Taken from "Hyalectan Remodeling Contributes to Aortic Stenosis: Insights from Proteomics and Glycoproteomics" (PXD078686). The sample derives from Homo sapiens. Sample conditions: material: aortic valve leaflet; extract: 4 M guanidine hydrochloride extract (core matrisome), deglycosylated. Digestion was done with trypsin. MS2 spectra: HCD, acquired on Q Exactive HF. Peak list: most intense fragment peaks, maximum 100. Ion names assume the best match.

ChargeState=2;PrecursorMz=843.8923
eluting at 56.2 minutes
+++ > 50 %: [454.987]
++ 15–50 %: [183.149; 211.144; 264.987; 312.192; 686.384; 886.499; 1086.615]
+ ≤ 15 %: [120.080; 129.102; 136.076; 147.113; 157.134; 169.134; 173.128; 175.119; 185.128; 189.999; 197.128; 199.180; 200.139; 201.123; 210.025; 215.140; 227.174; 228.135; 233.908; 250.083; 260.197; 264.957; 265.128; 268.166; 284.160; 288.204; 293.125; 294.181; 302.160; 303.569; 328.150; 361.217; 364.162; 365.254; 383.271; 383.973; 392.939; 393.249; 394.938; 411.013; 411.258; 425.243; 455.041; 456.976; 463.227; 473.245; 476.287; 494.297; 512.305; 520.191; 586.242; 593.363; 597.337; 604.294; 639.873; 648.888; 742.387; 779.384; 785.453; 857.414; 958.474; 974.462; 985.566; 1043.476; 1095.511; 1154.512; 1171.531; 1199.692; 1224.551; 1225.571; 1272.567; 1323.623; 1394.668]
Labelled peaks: nothing assigned
Leading candidate: none found